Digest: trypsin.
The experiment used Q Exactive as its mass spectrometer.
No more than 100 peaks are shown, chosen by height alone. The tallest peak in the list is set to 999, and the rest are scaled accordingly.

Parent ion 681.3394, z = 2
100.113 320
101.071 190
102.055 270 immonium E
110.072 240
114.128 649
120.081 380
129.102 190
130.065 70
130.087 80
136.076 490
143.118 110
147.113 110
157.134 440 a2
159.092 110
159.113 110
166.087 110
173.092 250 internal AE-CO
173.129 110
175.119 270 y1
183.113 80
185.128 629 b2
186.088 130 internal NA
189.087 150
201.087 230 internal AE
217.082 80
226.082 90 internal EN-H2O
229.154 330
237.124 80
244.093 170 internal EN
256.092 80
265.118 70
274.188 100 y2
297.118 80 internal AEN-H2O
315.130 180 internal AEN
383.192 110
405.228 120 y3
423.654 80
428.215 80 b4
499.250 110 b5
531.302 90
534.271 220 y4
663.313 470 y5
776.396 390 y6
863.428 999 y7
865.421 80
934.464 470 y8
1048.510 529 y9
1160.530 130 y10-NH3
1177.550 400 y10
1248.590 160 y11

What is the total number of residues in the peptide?
12 residues.

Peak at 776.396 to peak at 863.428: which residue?
A residue mass of 87.032, that of serine (S), matches the observed gap of 87.032.

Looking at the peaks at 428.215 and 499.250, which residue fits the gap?
That is a gap of 71.035, so it matches alanine (A) (residue mass 71.037).

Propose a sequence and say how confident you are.
- LAENASLEEMVR (99%)